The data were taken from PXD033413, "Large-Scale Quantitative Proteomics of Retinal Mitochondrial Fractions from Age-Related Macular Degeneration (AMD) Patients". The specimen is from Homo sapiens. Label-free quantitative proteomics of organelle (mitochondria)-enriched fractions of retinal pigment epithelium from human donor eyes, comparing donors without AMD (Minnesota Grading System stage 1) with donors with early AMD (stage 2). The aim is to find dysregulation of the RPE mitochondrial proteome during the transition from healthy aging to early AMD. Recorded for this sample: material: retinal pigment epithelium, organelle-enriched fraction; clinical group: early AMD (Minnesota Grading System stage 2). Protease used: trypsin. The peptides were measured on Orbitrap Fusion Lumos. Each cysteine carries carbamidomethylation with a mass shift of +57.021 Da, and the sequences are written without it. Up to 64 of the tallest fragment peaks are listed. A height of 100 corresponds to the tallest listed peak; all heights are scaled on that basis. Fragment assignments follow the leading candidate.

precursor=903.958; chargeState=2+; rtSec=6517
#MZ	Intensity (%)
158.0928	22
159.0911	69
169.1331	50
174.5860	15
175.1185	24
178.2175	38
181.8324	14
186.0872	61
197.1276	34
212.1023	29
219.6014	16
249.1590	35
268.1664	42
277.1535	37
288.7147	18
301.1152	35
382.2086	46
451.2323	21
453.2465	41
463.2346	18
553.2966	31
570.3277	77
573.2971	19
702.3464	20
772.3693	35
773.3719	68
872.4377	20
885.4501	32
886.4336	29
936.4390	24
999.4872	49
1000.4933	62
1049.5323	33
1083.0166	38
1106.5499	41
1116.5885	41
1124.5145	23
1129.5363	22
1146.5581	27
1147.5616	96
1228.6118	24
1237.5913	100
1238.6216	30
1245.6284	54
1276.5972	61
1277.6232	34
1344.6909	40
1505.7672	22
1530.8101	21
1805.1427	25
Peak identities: 268.1664 (internal-PVA), 382.2086 (internal-PVAN), 453.2465 (internal-PVANA), 553.2966 (y6-NH3), 570.3277 (y6), 573.2971 (b5), 702.3464 (b6), 773.3719 (b7), 936.4390 (b8), 1049.5323 (b9), 1106.5499 (b10), 1237.5913 (b11)
Top candidate: LKEMAEAYLGMPVANAV
How sure: 90%
Alternative assignments: n/a
Chemical formula: C80H131N19O24S2
Share of listed intensity explained: 29%
Backbone bonds with an ion: 7 of 16
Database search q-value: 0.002
Termini: one end was not made by the enzyme
Residues the ladder does not order: L1-A5, P12-V17